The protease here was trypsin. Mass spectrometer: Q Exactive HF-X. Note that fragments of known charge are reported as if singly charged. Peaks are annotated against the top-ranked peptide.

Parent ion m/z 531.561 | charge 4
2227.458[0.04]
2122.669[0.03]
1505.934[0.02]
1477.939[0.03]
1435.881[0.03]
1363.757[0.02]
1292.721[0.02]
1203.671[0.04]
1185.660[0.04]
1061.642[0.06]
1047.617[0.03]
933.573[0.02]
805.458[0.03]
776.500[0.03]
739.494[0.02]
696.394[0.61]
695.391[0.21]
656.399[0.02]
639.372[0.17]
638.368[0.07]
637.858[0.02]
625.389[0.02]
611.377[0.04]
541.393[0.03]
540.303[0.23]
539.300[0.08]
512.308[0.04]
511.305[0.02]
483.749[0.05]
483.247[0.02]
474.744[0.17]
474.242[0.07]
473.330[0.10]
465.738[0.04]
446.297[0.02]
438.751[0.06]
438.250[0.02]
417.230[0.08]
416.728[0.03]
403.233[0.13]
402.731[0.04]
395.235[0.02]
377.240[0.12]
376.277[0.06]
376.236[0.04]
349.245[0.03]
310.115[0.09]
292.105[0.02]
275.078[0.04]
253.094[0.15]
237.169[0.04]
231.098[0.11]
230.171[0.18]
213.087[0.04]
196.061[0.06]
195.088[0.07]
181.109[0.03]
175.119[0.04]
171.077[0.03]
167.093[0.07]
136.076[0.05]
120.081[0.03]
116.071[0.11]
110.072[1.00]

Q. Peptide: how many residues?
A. 17 amino acid residues.

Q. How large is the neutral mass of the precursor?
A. In daltons, 2122.215, from (m/z − 1.00728) × 4.

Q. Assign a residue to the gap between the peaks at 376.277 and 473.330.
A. The spacing of 97.053 matches proline (P), whose residue mass is 97.053.

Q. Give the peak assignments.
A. 376.28 y1 +K[+229.1629], 473.33 y2 +P, 237.17 y2²⁺, 541.39 b3 +[+229.1629]-LVV, 739.49 b5 +PT, 933.57 b7 +HG, 1047.62 b8 +N, 1292.72 b11 +SSA, 1363.76 b12 +A, 1203.67 b10-H2O, 637.86 b11-H2O²⁺, 110.07 imm. H, 230.17 cleaved tag

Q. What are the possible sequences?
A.
1. [+229.1629]-LVVPTHGNSSAAVSTPK[+229.1629] (prob. 99%)

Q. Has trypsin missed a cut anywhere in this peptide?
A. The peptide contains none.

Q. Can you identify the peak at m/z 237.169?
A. The peak at m/z 237.169 is the ion y2²⁺, which here means the last 2 residues (PK), charge 2+.

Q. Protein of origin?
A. Meiosis regulator and mRNA stability factor 1 (MARF1, Q9Y4F3), residues 674 to 690.